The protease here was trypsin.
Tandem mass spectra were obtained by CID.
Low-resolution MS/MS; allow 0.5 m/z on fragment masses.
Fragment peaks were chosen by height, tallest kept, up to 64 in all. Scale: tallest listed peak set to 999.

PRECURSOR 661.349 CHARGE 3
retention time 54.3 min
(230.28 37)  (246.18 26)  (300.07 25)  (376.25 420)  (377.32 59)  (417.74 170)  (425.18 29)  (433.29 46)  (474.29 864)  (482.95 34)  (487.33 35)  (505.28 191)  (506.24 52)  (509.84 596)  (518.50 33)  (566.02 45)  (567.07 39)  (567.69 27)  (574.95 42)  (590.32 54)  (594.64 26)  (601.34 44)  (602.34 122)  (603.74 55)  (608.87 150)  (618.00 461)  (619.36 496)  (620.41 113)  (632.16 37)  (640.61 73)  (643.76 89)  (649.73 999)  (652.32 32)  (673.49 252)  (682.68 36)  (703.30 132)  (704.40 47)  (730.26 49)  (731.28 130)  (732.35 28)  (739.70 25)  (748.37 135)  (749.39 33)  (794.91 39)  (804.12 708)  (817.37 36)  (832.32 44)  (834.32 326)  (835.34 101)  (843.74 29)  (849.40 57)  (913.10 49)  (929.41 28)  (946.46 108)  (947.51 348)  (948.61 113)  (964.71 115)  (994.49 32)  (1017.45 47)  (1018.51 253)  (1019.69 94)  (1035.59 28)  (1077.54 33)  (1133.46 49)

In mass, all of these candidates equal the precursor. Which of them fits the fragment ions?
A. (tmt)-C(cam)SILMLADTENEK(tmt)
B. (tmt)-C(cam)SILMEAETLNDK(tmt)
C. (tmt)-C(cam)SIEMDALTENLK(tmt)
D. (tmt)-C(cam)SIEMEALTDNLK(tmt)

(tmt)-C(cam)SILMLADTENEK(tmt), labeled A. b and y ions with a match: 18 for A, 11 for B, 10 for C and 5 for D.

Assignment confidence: 99%
Labelled peaks: 474.29 = b6++, 804.12 = b12++, 509.84 = b7++, 619.36 = y3, 618.00 = b9++, 376.25 = y1, 947.51 = b6, 834.32 = b5, 1018.51 = b7, 673.49 = b10-H2O++, 505.28 = y2, 417.74 = b5++, 608.87 = b9-H2O++, 748.37 = y4, 703.30 = b4, 602.34 = y3-NH3, 620.41 = y3 13C, 948.61 = b6 13C, 946.46 = y6-H2O, 835.34 = b5 13C, 1019.69 = b7 13C, 377.32 = y1 13C, 849.40 = y5, 590.32 = b3, 506.24 = y2 13C, 1133.46 = b8, 704.40 = b4 13C, 1017.45 = y7-H2O, 601.34 = y3-H2O, 574.95 = y8++, 487.33 = y2-H2O, 482.95 = y6++, 749.39 = y4 13C, 425.18 = y5++, 1035.59 = y7